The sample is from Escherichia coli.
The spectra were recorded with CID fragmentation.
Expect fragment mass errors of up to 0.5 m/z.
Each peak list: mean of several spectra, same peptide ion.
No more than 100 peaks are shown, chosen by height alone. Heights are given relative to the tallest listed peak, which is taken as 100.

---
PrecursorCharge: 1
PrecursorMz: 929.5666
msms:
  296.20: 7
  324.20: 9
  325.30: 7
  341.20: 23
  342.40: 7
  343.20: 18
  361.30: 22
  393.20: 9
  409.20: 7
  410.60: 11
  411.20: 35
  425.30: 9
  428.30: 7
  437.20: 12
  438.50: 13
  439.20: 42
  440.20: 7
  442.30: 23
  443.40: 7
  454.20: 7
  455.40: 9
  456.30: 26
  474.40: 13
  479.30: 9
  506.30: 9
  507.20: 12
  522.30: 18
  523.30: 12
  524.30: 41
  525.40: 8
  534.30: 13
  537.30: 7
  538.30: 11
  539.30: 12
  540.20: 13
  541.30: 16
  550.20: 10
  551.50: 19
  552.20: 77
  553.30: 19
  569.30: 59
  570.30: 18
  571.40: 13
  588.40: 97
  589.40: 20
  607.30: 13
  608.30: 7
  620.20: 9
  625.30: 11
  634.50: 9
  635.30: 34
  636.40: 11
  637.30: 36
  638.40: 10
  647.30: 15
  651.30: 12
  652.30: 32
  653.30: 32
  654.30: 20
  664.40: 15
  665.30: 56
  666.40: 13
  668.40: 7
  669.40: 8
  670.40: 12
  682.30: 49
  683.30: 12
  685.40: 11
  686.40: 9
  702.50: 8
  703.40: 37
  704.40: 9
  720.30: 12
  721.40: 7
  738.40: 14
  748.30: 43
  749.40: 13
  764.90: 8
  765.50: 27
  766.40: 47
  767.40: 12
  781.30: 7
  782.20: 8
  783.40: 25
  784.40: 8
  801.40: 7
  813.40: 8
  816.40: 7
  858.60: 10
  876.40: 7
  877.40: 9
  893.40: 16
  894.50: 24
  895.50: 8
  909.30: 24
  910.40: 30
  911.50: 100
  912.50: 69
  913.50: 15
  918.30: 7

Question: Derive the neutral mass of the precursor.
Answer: The m/z less the proton mass (1.00728), all multiplied by 1, is 928.559 Da.

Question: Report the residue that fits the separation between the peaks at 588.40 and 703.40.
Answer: For a gap of 115.00, the match is aspartate (D), with residue mass 115.03.

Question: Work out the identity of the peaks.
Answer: 361.30 y3 +LTK, 474.40 y4 +L, 588.40 y5 +N, 703.40 y6 +D, 569.30 b5, 682.30 b6 +L, 783.40 b7 +T, 343.20 y3-H2O, 685.40 y6-H2O, 664.40 b6-H2O, 765.50 b7-H2O, 541.30 a5, 456.30 y4-H2O or b4, 911.50 parent-H2O, 589.40 y5 M+1, 683.30 b6 M+1, 704.40 y6 M+1, 784.40 b7 M+1

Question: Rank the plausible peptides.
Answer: LLDNLLTK (99%)

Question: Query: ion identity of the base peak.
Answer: m/z 911.50 represents parent-H2O, namely the whole peptide after loss of water.